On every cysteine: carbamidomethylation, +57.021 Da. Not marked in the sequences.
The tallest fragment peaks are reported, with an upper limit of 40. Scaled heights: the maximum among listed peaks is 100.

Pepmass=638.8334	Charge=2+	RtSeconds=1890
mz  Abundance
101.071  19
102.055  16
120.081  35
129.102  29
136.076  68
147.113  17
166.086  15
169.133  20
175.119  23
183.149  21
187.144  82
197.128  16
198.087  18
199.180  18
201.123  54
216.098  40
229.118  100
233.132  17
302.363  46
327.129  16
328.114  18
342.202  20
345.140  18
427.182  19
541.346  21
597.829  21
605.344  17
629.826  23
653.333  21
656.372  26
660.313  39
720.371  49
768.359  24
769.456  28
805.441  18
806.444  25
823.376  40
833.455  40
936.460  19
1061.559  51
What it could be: {"QSEVIN[+0.9840]VLM[+15.9949]AR": 0.99}
Modified residues: deamidation on N6 and oxidation on M9
Monoisotopic mass: 1275.6493 Da
Error: +2.3 ppm
Explained intensity: 38%
Backbone bonds with an ion: 6 of 10
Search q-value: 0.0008
Measured neutral mass: 1275.652 Da
Marked peaks: {"a1+": 101.071, "immonium E": 102.055, "y1+": 175.119, "b2-H2O+": 198.087, "b2+": 216.098, "b3-H2O+": 327.129, "b3-NH3+": 328.114, "int EVI": 342.202, "b3+": 345.140, "b4-NH3+": 427.182, "y5-CH4SO+": 541.346, "y5+": 605.344, "p-H2O++": 629.826, "y6-CH4SO+": 656.372, "y6+": 720.371, "y7-CH4SO+": 769.456, "y7+": 833.455, "y9+": 1061.559}

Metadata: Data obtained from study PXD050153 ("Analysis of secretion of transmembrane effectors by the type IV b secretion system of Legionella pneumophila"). Sampled organism(s): Legionella pneumophila. Digestion enzyme: trypsin. How were the spectra acquired? On Q Exactive, using HCD.